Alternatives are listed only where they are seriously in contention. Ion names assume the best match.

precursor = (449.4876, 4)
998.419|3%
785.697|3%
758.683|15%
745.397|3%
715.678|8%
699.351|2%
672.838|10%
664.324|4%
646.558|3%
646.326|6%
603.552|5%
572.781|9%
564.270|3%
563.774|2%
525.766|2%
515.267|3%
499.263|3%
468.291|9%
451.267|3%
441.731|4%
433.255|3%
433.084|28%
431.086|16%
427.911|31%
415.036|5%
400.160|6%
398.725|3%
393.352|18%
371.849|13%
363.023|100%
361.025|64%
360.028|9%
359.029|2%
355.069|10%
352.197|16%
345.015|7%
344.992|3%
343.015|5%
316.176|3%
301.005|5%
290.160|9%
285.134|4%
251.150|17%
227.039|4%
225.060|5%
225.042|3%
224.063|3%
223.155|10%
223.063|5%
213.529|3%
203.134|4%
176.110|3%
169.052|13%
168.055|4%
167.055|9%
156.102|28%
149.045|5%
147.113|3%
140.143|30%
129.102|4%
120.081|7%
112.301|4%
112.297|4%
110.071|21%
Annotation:
147.113,y(1)
499.263,y(4)
646.326,y(5)
745.397,y(6)
441.731,y(7)++
515.267,y(8)++
572.781,y(9)++
672.838,y(10)++
251.150,b(2)
352.197,b(3)
451.267,b(4)
525.766,b(8)++
129.102,y(1)-H2O
563.774,y(9)-H2O++
564.270,y(9)-NH3++
664.324,y(10)-NH3++
433.255,b(4)-H2O
223.155,a(2)
400.160,DFH internal
110.071,immonium H
120.081,immonium F
Matches:
#1 HITVK(lac)DFHVFTNHK - fairly high
Modifications: lactylation on K5
Matched intensity: 22%
Cleavages seen: 10 of 13
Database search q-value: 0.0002
Protein: Cytochrome P450 6k1 (LOC113217700, A0A6J1TJ08)
Residues: 94-107
Neutral mass: 1793.921 Da
Residues the ladder does not order: H1-I2, T11-H13

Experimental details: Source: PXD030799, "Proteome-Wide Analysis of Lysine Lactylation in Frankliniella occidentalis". The biological material was derived from Frankliniella sp. BIOUG14947-G11. Sample details: material: whole insect; extract: anti-lactyllysine immunoaffinity enrichment. Protein digestion was performed with trypsin. Fragmentation was carried out by HCD, with Q Exactive HF as the instrument.